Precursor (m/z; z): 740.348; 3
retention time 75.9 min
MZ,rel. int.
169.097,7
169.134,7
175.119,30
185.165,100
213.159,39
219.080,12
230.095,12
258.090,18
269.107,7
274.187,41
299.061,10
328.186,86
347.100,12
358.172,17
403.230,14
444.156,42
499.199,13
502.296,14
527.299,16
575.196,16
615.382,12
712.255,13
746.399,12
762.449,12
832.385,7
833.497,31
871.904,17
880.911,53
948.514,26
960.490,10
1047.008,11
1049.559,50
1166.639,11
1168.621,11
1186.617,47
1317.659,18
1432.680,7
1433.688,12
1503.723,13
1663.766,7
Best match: IVDMPC(cam)ADMHTDAFLVEVR [0.99]
Modifications: carbamidomethylation on C6 | Theoretical neutral mass: 2218.0221 Da | Backbone bonds with an ion: 16 of 18 | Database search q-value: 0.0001 | Protein: Cytosol aminopeptidase domain-containing protein (DPMN_170265, A0A9D4DXI0) | Protein positions: 180-198 | Organism: Dreissena polymorpha | Precursor neutral mass: 2218.022 Da
Peak identities: y1 at 175.119; a2 at 185.165; b2 at 213.159; internal PC(cam)-CO at 230.095; internal PC(cam) at 258.090; internal MH at 269.107; y2 at 274.187; b3 at 328.186; internal C(cam)AD at 347.100; y3 at 403.230; internal PC(cam)AD at 444.156; y4 at 502.296; internal PC(cam)ADM at 575.196; y5 at 615.382; internal PC(cam)ADMH at 712.255; y6 at 762.449; y14++ at 832.385; y15-H2O++ at 871.904; y15++ at 880.911; y8 at 948.514; y9 at 1049.559; y10-H2O at 1168.621; y10 at 1186.617; y11 at 1317.659; y12 at 1432.680; y13 at 1503.723; y14 at 1663.766

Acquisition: Sample source (organism): Dreissena polymorpha. The peptides result from digestion with trypsin. Acquired on Q Exactive HF.